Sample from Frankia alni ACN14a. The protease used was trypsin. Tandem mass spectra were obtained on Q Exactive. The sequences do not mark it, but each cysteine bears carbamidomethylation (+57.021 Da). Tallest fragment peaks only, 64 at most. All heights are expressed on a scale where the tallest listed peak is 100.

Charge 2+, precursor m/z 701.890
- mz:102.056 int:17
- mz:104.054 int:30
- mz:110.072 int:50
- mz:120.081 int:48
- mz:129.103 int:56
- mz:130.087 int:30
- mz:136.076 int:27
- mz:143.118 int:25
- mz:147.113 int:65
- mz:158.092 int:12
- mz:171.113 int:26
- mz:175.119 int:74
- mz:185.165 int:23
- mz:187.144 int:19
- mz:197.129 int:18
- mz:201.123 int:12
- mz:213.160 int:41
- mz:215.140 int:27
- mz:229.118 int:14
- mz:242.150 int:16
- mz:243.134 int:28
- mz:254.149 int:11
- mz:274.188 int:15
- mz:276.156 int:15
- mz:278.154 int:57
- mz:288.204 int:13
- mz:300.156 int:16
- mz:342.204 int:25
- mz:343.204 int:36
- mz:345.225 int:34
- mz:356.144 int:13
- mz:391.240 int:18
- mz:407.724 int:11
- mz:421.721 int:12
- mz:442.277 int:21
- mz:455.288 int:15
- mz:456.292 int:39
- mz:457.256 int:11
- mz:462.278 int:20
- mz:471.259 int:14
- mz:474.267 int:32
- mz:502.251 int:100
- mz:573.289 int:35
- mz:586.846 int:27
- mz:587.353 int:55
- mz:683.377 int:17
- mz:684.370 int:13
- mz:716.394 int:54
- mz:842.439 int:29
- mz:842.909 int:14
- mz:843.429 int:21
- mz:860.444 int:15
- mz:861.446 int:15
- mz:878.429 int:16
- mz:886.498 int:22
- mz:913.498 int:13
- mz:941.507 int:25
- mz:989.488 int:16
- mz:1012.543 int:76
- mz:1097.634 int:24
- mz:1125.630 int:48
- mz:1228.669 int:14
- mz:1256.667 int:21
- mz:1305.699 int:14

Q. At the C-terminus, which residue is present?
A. Lysine, symbol K.

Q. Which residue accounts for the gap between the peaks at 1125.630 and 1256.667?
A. A residue mass of 131.040, that of methionine (M), matches the observed gap of 131.037.

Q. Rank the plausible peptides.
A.
1) TELRDNLVALMK - firm

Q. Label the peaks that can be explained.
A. {"imm(E)": 102.06, "imm(M)": 104.05, "y(1)-H2O": 129.10, "y(1)-NH3": 130.09, "y(1)": 147.11, "y(2)": 278.15, "y(3)": 391.24, "b(7) 2+": 421.72, "y(4)": 462.28, "b(8) 2+": 471.26, "y(10) 2+": 586.85, "b(7)": 842.44, "b(8)": 941.51, "b(9)": 1012.54, "a(10)": 1097.63, "b(10)": 1125.63, "a(11)": 1228.67, "b(11)": 1256.67}

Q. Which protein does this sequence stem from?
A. Magnesium chelatase (FRAAL6214, Q0RCI7), residues 16 to 27.

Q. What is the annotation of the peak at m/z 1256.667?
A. That's b(11) at m/z 1256.667, in other words the first 11 residues (TELRDNLVALM), charge 1+.

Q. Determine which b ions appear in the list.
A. b7, b8, b9, b10 and b11.

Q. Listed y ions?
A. y1, y2, y3, y4 and y10.